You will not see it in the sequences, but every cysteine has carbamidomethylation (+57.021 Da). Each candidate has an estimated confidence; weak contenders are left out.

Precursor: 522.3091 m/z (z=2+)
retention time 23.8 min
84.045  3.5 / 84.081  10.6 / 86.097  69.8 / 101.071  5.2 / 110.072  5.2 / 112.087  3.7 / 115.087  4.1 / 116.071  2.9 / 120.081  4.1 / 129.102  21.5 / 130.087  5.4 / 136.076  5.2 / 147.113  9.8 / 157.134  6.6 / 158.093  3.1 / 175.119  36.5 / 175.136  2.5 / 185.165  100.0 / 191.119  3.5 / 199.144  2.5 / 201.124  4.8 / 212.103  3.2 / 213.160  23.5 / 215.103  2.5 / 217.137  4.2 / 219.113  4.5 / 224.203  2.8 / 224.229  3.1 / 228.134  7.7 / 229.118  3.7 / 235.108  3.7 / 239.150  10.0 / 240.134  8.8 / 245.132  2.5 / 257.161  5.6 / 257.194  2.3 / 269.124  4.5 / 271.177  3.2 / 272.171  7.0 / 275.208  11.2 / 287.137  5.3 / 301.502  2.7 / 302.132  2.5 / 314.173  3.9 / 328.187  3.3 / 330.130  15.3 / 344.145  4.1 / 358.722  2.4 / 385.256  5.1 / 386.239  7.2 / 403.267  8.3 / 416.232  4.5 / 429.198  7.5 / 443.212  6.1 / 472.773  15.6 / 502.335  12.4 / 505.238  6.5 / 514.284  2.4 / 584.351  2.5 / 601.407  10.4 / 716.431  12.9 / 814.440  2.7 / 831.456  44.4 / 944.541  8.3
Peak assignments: y_1 +K at 147.11; y_2 +K at 275.21; y_3 +Q at 403.27; y_4 +V at 502.34; y_5 +V at 601.41; y_6 +D at 716.43; y_6^2 at 358.72; y_7 +D at 831.46; y_7^2 at 416.23; y_8 +L at 944.54; y_8^2 at 472.77; b_2 +VL at 213.16; b_3 +D at 328.19; b_4 +D at 443.21; y_1-18 at 129.10; y_1-17 at 130.09; y_3-18 at 385.26; y_3-17 at 386.24; a_2 at 185.17; internal VV at 199.14; internal LD-28 at 201.12; internal DV at 215.10; internal VQ at 228.13; internal LD at 229.12; internal QK at 257.16; internal DVV at 314.17; internal DDV at 330.13; internal LDD at 344.15; internal DDVV at 429.20; imm Q-17 at 84.05; imm K-17 at 84.08; imm L/I at 86.10; imm Q at 101.07
Candidates:
  VLDDVVQKK | very high
Modified residues: none | Calculated mass: 1042.6023 Da | Explained intensity: 74% | Backbone bonds with an ion: 8 of 8 | From protein: D-inositol 3-phosphate glycosyltransferase (OGH68_11795, A0ABY6I8C1) | Protein positions: 614-622

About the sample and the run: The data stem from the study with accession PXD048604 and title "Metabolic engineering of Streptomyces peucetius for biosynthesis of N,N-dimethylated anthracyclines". The biological source of the sample is Streptomyces peucetius subsp. caesius. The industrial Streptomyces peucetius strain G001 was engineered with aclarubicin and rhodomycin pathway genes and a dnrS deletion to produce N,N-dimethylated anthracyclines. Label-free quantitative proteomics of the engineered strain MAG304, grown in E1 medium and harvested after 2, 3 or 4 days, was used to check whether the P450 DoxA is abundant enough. Digestion: trypsin. For these measurements the instrument was Q Exactive HF and fragmentation was done by HCD.